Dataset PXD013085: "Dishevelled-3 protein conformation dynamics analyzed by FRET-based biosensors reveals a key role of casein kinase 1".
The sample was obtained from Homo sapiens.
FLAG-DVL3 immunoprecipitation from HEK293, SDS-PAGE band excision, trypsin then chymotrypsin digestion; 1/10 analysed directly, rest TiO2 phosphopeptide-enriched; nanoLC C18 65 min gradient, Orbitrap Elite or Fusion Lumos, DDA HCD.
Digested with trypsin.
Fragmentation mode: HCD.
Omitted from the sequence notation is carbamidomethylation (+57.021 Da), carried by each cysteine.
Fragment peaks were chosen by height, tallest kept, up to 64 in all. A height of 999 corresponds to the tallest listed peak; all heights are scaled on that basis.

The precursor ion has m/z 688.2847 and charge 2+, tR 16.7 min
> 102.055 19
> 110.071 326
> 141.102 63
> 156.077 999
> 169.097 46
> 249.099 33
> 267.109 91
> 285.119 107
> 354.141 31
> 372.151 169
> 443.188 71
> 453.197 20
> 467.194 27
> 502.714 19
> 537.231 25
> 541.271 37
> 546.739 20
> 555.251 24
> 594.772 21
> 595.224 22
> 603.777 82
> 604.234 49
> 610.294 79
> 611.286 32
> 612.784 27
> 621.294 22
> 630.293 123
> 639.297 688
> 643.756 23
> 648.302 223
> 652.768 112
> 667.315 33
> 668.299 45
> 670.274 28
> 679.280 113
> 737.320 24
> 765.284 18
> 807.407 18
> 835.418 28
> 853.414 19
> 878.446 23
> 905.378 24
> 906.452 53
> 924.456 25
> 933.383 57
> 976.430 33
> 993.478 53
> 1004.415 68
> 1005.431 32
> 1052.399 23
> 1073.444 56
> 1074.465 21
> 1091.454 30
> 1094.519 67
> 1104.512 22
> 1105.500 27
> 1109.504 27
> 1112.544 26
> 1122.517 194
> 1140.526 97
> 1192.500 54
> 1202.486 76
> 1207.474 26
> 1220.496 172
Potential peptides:
* APSERS(+79.97)GPAASEH (0.98)
PTMs: phosphorylation on S6 | Formula: C52H83N18O24P | Intensity explained: 78% | Bonds covered: 8 of 12 | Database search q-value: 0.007 | Source protein: Segment polarity protein dishevelled homolog DVL-3 (DVL3, Q92997) | Location: 620-632
Peak labels: {"102.06": "imm E", "110.07": "imm H", "141.10": "a2", "156.08": "y1", "169.10": "b2", "267.11": "y2-H2O", "285.12": "y2", "354.14": "y3-H2O", "372.15": "y3", "443.19": "y4", "467.19": "b9²⁺", "502.71": "b10²⁺", "541.27": "b5", "555.25": "y11-H3PO4²⁺", "603.78": "y12-H3PO4²⁺", "610.29": "b6-H3PO4", "639.30": "precursor-H3PO4²⁺", "643.76": "y12-H2O²⁺", "652.77": "y12²⁺", "667.32": "b7-H3PO4", "668.30": "y7", "679.28": "precursor-H2O²⁺", "737.32": "y8-H3PO4", "933.38": "b9", "976.43": "a10", "993.48": "b11-H3PO4", "1004.42": "b10", "1073.44": "b11-H2O", "1091.45": "b11", "1109.50": "y11-H3PO4", "1122.52": "b12-H3PO4", "1192.50": "a12", "1202.49": "b12-H2O", "1207.47": "y11", "1220.50": "b12"}